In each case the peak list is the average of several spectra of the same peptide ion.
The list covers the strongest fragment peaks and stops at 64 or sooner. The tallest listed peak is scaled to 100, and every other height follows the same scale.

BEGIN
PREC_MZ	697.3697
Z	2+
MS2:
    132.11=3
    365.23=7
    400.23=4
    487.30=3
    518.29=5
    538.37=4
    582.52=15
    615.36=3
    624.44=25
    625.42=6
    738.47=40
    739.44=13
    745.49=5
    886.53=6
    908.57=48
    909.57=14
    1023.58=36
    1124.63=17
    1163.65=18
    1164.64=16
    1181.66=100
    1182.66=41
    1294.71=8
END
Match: VLGTDGLNSYLNK (0.99)
Modifications: none; Elemental formula: C61H100N16O21; Calculated monoisotopic mass: 1392.7249 Da; Matched intensity: 87%; Cleavages seen: 7 of 12; Order not shown by the fragments: G6-L7, S9-K13
Assignments: 624.44 (y5+) | 738.47 (y6+) | 908.57 (y8+) | 1023.58 (y9+) | 1124.63 (y10+) | 1181.66 (y11+) | 1294.71 (y12+) | 1163.65 (y11-H2O+) | 582.52 (y11-H2O++) | 625.42 (y5+ M+1) | 739.44 (y6+ M+1) | 909.57 (y8+ M+1) | 1182.66 (y11+ M+1)

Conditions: Sample from Zea mays. The method of fragmentation was HCD. Low-resolution MS/MS; allow 0.5 m/z on fragment masses.